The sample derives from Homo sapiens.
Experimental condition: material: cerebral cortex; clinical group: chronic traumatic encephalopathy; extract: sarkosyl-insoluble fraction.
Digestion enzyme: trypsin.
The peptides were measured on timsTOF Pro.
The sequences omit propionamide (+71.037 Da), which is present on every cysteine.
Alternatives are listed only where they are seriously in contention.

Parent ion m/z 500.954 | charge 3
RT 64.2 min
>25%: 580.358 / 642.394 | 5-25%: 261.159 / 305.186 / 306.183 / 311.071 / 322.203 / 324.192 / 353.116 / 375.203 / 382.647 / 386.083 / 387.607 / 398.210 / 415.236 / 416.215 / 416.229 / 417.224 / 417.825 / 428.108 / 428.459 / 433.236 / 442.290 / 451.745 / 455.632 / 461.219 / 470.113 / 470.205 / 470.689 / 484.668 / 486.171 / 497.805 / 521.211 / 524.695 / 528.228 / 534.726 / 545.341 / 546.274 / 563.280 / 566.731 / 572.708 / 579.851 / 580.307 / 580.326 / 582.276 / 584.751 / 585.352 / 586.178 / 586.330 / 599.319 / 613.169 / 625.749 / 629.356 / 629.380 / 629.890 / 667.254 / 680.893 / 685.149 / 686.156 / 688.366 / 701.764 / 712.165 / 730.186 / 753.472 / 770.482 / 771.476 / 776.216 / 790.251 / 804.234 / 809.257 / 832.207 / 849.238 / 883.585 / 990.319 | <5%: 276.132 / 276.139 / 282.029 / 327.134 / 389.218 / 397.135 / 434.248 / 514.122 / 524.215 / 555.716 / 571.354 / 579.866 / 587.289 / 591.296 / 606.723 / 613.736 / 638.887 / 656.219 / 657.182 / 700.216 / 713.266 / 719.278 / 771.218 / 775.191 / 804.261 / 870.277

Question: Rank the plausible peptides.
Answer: DQVFQLKPGLSLR - confident

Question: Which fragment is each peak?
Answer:
545.341	y5
642.394	y6
770.482	y7
883.585	y8
442.290	y8++
579.851	y10++
629.380	y11++
753.472	y7-NH3
497.805	y9-NH3++
375.203	int. QVF
389.218	int. FQL

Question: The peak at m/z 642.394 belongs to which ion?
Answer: The ion at m/z 642.394 is y6, corresponding to the last 6 residues (PGLSLR), charge 1+.